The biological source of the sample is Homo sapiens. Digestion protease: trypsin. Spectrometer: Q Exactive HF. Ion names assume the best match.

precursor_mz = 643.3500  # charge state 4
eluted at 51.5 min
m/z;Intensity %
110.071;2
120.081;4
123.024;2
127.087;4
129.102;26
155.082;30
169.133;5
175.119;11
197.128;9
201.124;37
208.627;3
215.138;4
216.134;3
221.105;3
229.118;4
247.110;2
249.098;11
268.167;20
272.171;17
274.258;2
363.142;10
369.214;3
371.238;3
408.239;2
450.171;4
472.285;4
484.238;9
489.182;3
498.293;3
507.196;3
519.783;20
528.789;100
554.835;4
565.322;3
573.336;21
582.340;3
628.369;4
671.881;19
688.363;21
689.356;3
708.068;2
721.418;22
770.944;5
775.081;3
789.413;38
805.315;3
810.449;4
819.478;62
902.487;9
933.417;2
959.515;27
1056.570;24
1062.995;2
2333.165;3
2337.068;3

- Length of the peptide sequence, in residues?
  It has 25 residues.

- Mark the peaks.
  819.478  y16++
721.418  y14++
671.881  y13++
249.098  b2
175.119  y1
363.142  b3
770.944  y15++
628.369  y12++
450.171  b4
554.835  y11++
120.081  imm. F
498.293  y10++
565.322  y5-NH3
582.340  y5
489.182  b5-H2O
805.315  b8
221.105  a2
507.196  b5
110.071  imm. H
933.417  b9

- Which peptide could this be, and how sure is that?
  (pyro)-QHNSGPNSKPVVSFIAGLTAPPGRR (confidence 90%)

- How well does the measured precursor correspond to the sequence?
  Expected m/z 643.3451; deviation +7.6 ppm.

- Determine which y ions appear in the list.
  y1, y5, y10, y11, y12, y13, y14, y15 and y16.

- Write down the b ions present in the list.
  b2, b3, b4, b5, b8 and b9.